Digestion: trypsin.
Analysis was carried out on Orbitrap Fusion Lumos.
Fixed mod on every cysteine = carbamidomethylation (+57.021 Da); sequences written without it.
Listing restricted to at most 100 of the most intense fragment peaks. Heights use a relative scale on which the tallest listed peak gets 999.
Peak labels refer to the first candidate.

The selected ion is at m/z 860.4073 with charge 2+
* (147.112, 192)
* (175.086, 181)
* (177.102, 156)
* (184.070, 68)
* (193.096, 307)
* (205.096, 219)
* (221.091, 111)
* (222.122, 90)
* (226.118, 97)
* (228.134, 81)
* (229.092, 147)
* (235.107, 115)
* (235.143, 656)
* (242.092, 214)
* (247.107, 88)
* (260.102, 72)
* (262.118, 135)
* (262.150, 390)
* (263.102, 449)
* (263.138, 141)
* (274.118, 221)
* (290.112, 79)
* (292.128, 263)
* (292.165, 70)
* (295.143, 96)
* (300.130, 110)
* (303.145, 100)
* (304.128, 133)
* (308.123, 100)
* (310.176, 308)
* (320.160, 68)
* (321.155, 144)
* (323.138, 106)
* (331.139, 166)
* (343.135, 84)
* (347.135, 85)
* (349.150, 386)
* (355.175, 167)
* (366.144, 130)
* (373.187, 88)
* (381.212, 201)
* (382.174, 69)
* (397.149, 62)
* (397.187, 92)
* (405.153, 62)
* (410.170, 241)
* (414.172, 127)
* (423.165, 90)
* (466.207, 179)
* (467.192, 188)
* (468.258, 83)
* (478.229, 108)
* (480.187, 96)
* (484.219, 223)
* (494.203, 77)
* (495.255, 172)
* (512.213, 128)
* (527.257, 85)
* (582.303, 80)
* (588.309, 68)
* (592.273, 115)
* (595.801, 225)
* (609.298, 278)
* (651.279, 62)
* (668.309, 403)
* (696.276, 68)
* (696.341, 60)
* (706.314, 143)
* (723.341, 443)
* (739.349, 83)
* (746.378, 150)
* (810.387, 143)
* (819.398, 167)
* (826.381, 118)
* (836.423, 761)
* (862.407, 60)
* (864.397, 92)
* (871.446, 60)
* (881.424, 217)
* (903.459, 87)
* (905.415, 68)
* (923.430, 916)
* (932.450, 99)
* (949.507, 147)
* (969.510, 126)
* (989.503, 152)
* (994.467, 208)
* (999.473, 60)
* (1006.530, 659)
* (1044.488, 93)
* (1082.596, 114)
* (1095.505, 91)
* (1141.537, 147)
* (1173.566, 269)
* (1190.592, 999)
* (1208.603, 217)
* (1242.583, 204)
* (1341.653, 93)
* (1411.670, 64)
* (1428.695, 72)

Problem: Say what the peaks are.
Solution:
y1 +K 147.112
y2 +Y 310.176
y3 +A 381.212
y4 +N 495.255
y5 +N 609.298
y6 +N 723.341
y7 +L 836.423
y8 +I 949.507
y9 +G 1006.530
y10 +W[Oxidation] 1208.603
y12 +GY 1428.695
b3 +SGF 292.128
b4 +G 349.150
b5 +Y 512.213
y2-H2O 292.165
y4-NH3 478.229
y5-NH3 592.273
y6-NH3 706.314
y7-NH3 819.398
y9-NH3 989.503
y12-NH3 1411.670
b3-H2O 274.118
b4-H2O 331.139
b5-H2O 494.203
b6-H2O 696.276
a4 321.155
a5 484.219
internal-GFG 262.118
internal-NNA 300.130
internal-NNN 343.135
internal-W[Oxidation]GI 373.187
internal-NNNA 414.172
internal-GYW[Oxidation] 423.165
internal-GYW[Oxidation]G 480.187

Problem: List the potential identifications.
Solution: SGFGYW[Oxidation]GILNNNAYK
P(correct): 90%